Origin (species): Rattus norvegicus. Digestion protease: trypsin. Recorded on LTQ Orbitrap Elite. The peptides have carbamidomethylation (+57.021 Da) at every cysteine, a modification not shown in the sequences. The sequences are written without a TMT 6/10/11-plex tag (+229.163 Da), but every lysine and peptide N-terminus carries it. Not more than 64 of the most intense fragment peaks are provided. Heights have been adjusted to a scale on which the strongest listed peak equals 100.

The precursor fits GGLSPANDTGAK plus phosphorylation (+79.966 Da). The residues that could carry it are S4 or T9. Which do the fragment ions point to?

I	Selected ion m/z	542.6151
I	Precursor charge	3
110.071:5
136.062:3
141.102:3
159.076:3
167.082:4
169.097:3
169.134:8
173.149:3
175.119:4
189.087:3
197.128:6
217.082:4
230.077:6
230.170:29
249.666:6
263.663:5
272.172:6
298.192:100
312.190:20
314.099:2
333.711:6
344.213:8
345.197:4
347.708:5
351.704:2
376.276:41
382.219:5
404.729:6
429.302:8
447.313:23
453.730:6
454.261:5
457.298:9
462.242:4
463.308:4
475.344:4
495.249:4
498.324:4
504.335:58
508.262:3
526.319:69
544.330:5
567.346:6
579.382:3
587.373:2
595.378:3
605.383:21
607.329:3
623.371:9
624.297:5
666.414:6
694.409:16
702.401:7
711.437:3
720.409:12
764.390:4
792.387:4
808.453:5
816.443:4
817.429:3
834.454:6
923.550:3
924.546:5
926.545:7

What is seen for y(4) at 605.383, y(5) at 720.409 and y(6) at 834.454 fits S4 and does not fit T9. The location is S4: GGLS(ph)PANDTGAK.

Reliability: 99%
Ions assigned:
ion	m/z
y(1)	376.276
y(2)	447.313
y(3)	504.335
y(4)	605.383
y(5)	720.409
y(6)	834.454
b(2)	344.213
b(3)	457.298
b(4)	624.297
b(6)	792.387
y(4)-H2O	587.373
y(5)-H2O	702.401
y(5)-H2O^2	351.704
y(6)-H2O	816.443
y(6)-NH3	817.429
b(4)-H3PO4	526.319
b(5)-H3PO4	623.371
b(6)-H3PO4	694.409
b(7)-H3PO4	808.453
a(3)	429.302
a(6)	764.390
internal PA-CO	141.102
internal TG	159.076
internal PA	169.097
internal DT-CO	189.087
internal DT	217.082
internal ND	230.077
tag ion	230.170